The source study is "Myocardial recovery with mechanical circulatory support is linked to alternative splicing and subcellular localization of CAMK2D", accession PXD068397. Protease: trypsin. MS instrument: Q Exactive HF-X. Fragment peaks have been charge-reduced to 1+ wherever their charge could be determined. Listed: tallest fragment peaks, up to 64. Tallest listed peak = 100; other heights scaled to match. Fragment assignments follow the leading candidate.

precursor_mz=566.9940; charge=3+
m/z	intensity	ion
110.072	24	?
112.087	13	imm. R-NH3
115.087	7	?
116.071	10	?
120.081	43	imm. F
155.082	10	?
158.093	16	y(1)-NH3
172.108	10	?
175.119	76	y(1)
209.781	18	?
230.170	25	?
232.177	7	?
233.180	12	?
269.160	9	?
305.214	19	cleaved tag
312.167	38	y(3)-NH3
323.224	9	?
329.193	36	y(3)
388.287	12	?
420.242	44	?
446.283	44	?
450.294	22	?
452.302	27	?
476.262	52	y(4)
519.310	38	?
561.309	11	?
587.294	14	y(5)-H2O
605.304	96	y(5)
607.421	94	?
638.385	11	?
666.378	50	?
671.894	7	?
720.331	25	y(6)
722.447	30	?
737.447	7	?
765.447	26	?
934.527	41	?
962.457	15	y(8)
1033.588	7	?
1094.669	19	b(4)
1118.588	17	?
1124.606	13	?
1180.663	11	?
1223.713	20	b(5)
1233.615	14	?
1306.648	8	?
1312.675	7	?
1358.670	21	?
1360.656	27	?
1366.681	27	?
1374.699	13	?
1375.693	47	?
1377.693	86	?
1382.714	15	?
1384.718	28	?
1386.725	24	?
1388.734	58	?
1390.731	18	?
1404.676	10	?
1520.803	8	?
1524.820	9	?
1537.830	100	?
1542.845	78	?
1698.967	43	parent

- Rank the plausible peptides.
    [TMTpro]-K[TMTpro]LEDEFPGR - 99%

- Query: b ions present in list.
  b4 and b5.

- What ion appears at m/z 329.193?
  That peak, m/z 329.193, is y(3): the last 3 residues (PGR), charge 1+.

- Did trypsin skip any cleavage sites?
  Cleavage did not occur after K1; the total is 1.